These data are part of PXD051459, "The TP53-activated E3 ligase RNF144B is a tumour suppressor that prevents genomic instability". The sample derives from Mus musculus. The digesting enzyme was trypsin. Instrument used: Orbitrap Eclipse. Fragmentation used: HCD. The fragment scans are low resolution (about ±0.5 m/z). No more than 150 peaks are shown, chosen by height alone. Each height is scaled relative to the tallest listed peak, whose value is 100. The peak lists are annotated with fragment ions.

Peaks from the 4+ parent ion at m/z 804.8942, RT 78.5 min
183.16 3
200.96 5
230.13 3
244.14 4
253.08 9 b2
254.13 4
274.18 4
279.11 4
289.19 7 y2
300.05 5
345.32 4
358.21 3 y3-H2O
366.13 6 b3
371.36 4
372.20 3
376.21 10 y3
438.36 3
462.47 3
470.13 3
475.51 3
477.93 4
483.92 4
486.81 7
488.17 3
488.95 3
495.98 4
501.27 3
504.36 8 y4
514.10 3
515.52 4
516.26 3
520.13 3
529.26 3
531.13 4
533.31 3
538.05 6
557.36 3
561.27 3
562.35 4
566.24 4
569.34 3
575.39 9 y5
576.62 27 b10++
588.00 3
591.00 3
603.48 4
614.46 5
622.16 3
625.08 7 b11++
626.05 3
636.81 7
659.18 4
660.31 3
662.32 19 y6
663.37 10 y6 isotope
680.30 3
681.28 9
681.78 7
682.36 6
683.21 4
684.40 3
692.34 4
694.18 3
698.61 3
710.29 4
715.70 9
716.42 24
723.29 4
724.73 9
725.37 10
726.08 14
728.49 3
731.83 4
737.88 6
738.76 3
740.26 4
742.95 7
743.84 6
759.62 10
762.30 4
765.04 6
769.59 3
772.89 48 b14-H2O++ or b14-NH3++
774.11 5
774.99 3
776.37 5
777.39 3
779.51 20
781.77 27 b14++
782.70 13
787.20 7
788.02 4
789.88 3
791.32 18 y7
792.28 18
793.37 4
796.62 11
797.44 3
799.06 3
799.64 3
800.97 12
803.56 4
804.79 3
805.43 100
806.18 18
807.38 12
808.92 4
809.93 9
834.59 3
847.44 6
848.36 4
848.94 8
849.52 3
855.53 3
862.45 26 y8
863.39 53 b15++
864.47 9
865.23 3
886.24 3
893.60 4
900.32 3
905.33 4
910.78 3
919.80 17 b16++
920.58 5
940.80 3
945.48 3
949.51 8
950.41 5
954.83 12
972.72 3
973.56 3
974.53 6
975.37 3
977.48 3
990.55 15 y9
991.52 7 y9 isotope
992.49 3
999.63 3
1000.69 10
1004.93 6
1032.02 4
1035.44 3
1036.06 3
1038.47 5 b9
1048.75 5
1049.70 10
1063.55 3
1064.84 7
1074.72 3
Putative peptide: DHLGDNRTELPLSLYLC(cam)AGTQAESAQSNR (probable, 90%)
Mods: carbamidomethylation on C17
Molecular formula: C133H214N42O49S
Theoretical neutral mass: 3215.5266 Da
Precursor mass error: +6.6 ppm
Share of listed intensity explained: 30%
Bonds covered: 16 of 28
Taxon: Mus musculus
Neutral mass: 3215.548 Da
Order not shown by the fragments: D1-H2, G4-E9, L12-L14, C17-T20, N28-R29